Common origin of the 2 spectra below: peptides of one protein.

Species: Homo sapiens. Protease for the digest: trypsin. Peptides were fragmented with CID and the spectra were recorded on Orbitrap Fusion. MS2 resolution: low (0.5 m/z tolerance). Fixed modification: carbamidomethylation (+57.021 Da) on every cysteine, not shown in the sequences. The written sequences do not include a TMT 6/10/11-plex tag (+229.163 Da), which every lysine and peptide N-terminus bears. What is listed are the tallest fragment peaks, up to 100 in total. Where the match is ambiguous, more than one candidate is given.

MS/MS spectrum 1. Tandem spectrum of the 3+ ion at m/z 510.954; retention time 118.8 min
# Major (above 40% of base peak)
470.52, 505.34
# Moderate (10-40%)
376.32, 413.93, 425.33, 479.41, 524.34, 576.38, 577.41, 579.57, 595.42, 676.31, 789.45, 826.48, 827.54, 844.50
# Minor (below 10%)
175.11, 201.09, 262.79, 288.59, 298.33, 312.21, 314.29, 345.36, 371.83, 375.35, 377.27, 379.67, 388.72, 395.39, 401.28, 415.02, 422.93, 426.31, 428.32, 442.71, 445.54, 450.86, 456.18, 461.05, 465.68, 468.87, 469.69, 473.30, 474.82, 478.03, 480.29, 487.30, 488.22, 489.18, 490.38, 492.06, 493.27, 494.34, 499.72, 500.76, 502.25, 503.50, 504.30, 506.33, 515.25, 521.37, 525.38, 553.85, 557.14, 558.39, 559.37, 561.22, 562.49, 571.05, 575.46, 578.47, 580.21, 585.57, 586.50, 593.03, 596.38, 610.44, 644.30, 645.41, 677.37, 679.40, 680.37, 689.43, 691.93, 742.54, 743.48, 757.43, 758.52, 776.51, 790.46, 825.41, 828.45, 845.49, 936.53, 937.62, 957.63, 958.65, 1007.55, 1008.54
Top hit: TTEDLFAVIHR 99%
Assignments: 298.33 = y5++ | 312.21 = y2 | 371.83 = y6++ | 425.33 = y3 | 426.31 = y3 isotope | 428.32 = y7++ | 468.87 = b6++ | 505.34 = prec-H2O+++ | 524.34 = y4 | 525.38 = y4 isotope | 553.85 = b8++ | 595.42 = y5 | 596.38 = y5 isotope | 676.31 = b4 | 677.37 = b4 isotope | 742.54 = y6 | 743.48 = y6 isotope | 789.45 = b5 | 790.46 = b5 isotope | 936.53 = b6 | 937.62 = b6 isotope | 1007.55 = b7 | 1008.54 = b7 isotope

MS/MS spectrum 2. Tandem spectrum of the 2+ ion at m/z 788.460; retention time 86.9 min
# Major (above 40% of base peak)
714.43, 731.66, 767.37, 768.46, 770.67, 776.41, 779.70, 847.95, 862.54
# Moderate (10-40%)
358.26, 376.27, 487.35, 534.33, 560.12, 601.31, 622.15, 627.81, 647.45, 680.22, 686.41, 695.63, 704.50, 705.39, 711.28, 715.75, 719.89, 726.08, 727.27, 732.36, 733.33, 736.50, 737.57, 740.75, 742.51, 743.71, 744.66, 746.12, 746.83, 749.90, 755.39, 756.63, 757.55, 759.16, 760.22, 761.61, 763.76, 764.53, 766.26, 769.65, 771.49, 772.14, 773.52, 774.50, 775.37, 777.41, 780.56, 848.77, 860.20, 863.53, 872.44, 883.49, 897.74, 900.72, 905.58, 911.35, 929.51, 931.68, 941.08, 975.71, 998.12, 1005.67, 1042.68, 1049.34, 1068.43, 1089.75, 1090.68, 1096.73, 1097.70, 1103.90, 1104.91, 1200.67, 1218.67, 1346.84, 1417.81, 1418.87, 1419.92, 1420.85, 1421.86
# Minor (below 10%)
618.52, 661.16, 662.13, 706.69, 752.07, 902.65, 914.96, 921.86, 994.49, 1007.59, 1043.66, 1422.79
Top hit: QENIASGISAK 99%
Assignments: 358.26 = b1 | 376.27 = y1 | 487.35 = b2 | 534.33 = y3 | 601.31 = b3 | 647.45 = y4 | 686.41 = a4 or y5-H2O | 704.50 = y5 | 705.39 = y5 isotope | 714.43 = b4 | 767.37 = b5-H2O | 779.70 = prec-H2O++ | 862.54 = y7 | 863.53 = y7 isotope | 872.44 = b6 | 929.51 = b7 | 975.71 = y8 | 1042.68 = b8 | 1043.66 = b8 isotope | 1089.75 = y9 | 1090.68 = y9 isotope | 1200.67 = b10 | 1218.67 = y10

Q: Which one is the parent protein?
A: Actin remodeling regulator NHS (NHS, Q6T4R5).